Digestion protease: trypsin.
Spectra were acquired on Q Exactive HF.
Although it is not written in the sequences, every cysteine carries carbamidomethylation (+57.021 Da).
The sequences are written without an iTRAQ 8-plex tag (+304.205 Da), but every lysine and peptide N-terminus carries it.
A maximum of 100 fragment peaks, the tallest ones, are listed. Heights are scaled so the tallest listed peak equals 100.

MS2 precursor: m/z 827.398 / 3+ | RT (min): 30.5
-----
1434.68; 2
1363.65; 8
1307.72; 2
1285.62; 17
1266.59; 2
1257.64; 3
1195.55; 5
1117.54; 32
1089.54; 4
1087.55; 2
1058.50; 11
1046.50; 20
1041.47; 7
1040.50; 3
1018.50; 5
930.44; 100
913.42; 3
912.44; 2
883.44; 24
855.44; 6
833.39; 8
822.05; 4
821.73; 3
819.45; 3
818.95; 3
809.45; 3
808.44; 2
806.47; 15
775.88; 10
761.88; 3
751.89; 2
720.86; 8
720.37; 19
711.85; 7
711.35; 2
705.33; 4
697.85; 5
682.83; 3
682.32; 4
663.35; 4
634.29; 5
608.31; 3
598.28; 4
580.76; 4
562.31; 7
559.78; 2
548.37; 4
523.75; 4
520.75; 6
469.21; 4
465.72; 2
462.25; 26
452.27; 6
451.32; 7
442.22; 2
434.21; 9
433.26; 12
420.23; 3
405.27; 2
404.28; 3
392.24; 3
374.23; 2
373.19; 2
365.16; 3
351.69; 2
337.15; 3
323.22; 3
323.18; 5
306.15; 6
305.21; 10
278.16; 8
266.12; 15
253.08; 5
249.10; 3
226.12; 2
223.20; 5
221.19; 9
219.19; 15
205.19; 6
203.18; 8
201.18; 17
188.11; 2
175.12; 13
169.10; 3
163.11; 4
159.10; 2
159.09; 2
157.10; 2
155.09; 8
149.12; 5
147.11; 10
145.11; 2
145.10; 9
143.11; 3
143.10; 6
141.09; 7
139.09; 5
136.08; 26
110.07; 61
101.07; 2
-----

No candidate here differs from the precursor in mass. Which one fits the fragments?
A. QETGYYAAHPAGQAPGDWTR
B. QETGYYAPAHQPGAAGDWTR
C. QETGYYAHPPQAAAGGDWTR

Answer: B

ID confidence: very strong
Peak assignments: 175.12 [y1 +R]; 462.25 [y3 +WT]; 634.29 [y5 +GD]; 705.33 [y6 +A]; 833.39 [y8 +GA]; 930.44 [y9 +P]; 465.72 [y9++]; 1058.50 [y10 +Q]; 1195.55 [y11 +H]; 598.28 [y11++]; 1266.59 [y12 +A]; 1363.65 [y13 +P]; 682.32 [y13++]; 1434.68 [y14 +A]; 433.26 [b1 +Q]; 562.31 [b2 +E]; 663.35 [b3 +T]; 720.37 [b4 +G]; 883.44 [b5 +Y]; 1046.50 [b6 +Y]; 1117.54 [b7 +A]; 1285.62 [b9 +PA]; 711.85 [b10++ +H]; 775.88 [b11++ +Q]; 912.44 [y9-H2O]; 913.42 [y9-NH3]; 1040.50 [y10-H2O]; 1041.47 [y10-NH3]; 520.75 [y10-H2O++]; 405.27 [a1]; 855.44 [a5]; 1257.64 [a9]; 821.73 [prec-NH3+++]; 169.10 [AP internal]; 226.12 [QP internal]; 266.12 [HQ internal]; 306.15 [PAH internal]; 101.07 [Imm-Q]; 110.07 [Imm-H]; 136.08 [Imm-Y]; 159.09 [Imm-W]